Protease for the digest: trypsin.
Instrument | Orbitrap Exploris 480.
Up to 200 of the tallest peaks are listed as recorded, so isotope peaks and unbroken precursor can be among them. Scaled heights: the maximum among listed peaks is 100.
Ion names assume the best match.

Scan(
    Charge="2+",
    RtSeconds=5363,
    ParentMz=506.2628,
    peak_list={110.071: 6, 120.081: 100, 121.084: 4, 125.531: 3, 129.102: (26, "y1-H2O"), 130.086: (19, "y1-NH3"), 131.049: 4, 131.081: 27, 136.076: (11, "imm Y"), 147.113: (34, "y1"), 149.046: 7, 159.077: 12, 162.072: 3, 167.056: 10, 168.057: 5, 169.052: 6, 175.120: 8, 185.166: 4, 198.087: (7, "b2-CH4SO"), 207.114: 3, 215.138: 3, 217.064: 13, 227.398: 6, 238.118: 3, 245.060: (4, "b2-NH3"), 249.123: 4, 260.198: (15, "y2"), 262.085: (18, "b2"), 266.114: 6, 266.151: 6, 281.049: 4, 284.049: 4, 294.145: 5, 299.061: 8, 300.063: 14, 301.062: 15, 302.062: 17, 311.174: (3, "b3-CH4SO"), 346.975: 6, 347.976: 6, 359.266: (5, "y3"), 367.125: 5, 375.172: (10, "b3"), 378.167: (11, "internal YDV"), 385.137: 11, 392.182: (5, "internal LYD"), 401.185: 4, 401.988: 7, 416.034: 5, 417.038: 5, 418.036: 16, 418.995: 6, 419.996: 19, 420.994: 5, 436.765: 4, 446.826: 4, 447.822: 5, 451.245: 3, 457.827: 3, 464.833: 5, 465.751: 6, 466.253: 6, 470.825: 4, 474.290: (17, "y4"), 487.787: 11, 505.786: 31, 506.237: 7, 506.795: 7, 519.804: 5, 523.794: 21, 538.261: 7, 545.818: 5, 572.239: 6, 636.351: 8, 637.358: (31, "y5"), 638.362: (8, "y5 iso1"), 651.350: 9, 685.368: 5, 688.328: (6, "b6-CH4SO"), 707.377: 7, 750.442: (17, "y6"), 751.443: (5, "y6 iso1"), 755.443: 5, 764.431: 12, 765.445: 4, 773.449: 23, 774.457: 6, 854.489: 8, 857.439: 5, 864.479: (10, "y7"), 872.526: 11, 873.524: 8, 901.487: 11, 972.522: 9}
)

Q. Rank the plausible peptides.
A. M(+15.99)NLYDVIK
Reliability: 99%
Probably mixed in: SAGTAGVAHLISFER [z=3] - b2 159.077, y1 175.120, y4 538.261, y5 651.350, y6 764.431, y7 901.487, y8 972.522